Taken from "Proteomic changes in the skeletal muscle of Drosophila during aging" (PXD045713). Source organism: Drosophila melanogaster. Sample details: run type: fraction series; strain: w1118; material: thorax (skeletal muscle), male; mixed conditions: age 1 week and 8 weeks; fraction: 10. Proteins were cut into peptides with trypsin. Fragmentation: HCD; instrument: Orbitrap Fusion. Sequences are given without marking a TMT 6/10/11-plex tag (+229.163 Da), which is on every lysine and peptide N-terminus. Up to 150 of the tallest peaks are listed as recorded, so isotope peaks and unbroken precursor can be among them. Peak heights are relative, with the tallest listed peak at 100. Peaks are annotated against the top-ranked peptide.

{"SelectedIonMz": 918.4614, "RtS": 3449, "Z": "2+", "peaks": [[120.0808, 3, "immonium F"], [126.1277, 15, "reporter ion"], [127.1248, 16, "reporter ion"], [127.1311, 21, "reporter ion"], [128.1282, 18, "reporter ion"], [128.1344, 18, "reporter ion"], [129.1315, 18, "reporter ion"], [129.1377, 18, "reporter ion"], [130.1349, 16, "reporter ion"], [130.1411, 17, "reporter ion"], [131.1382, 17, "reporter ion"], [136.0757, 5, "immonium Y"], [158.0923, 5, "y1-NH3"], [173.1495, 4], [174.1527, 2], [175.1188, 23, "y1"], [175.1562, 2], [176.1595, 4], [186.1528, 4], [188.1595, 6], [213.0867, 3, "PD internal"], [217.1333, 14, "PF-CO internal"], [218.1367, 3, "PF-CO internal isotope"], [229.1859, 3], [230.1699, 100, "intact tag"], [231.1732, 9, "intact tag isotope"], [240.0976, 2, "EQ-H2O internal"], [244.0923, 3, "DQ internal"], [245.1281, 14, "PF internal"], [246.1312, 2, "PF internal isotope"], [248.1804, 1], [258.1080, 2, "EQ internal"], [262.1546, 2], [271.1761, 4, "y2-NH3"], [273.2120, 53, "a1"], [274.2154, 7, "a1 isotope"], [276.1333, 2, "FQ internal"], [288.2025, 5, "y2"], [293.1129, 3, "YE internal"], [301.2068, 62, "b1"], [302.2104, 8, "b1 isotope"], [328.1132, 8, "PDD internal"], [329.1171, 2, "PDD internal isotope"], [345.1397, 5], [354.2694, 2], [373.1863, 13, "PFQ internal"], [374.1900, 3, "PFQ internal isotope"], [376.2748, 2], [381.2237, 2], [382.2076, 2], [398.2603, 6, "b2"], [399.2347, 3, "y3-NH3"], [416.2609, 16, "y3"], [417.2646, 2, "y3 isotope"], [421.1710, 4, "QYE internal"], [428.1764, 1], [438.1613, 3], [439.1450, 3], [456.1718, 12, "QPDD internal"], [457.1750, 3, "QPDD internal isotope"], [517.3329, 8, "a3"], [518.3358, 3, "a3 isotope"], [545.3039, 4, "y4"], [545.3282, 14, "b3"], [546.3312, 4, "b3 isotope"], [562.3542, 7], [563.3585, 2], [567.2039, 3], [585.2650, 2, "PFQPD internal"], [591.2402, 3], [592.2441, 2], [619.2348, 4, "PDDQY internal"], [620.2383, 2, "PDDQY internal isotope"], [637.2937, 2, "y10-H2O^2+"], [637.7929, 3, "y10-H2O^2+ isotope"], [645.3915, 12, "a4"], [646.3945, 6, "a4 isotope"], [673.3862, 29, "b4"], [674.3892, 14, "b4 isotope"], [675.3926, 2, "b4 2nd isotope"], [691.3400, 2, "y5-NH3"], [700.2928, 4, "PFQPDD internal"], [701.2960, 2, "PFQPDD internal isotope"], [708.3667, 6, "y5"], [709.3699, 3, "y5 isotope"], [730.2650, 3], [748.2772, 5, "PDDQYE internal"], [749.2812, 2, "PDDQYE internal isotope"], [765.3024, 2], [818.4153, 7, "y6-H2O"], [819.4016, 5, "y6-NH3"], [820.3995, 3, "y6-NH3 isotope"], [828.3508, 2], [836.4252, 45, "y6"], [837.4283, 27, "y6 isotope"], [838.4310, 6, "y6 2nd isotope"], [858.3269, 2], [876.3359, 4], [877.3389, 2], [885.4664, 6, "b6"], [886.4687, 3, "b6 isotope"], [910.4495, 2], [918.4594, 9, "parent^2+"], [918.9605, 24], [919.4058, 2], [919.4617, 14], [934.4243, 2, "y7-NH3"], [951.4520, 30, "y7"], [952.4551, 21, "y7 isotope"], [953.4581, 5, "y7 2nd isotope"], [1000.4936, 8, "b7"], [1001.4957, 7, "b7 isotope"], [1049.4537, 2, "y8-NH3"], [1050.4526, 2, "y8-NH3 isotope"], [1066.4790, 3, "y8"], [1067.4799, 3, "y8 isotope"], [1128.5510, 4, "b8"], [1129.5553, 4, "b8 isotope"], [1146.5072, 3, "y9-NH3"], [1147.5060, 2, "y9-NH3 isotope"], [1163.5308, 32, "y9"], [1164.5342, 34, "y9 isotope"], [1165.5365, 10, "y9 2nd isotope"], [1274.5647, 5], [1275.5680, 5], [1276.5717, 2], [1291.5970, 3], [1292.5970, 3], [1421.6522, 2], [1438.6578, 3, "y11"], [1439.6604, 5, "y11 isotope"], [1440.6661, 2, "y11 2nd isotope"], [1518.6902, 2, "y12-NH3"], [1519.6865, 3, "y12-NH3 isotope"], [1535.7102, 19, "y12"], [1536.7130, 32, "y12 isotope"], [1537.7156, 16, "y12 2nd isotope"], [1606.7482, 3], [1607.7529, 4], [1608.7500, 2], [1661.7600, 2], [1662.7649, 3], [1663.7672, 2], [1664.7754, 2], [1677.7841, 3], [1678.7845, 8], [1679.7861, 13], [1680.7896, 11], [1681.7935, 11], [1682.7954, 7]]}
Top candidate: APFQPDDQYEQLR (0.99)
Modifications: only the fixed ones | Elemental formula: C79[13C]4H123N20[15N]O26 | Calculated mass: 1834.9053 Da | Mass error: +1.6 ppm | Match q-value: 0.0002 | Protein match: SD01637p (Paip1, Q7K581) | Organism: Drosophila melanogaster | Observed mass: 1834.908 Da | Order taken from the database: none